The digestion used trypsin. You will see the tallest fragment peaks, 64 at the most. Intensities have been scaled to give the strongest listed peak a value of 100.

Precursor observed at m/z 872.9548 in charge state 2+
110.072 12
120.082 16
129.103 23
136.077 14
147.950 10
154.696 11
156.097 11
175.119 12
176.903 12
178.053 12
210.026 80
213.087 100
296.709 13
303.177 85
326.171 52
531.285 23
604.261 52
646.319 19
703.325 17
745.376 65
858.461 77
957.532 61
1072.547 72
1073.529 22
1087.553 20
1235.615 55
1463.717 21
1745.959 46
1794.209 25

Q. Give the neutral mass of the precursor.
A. In daltons, 1743.895, from (m/z − 1.00728) × 2.

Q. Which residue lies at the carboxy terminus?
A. Arginine (R)

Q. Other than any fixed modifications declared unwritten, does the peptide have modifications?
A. No, there is none to report.

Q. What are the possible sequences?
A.
  ALPDLYDVLVDLDQR [0.90]

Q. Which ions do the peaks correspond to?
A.
136.077	immonium Y
175.119	y(1)
213.087	internal PD
303.177	y(2)
326.171	internal LPD
531.285	y(4)
604.261	internal PDLYD
646.319	y(5)
703.325	internal PDLYDV
745.376	y(6)
858.461	y(7)
957.532	y(8)
1072.547	y(9)
1235.615	y(10)
1463.717	y(12)